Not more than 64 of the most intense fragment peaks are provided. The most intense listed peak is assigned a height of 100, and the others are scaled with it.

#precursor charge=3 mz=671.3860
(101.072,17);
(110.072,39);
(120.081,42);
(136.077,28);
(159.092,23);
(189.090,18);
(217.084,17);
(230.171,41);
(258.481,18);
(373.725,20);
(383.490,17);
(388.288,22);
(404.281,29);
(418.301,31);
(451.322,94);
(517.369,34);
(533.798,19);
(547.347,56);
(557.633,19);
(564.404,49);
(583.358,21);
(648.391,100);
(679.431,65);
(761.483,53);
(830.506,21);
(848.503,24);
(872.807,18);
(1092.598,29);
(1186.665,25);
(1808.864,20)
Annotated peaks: 101.072: immonium Q, 217.084: internal-SE, 418.301: b1, 451.322: y1, 547.347: b2, 564.404: y2, 648.391: b3, 679.431: y3, 761.483: b4, 830.506: b5-18, 848.503: b5
ID: [TMTpro]-LETISEDQLDLK[TMTpro] [confident]
Modified residues: a TMTpro tag on the N-terminus and a TMTpro tag on K12
Chemical formula: C76[13C]14H152N16[15N]4O30
Monoisotopic mass: 2011.1334 Da
Precursor mass error: +1.4 ppm
Cleavages seen: 8 of 11
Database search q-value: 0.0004
Stretches of unproven order: E6-L9

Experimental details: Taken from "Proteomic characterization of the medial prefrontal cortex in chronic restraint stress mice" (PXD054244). Species: Mus musculus. The sample: material: medial prefrontal cortex. Protease used: trypsin. Spectrometer: Orbitrap Fusion Lumos.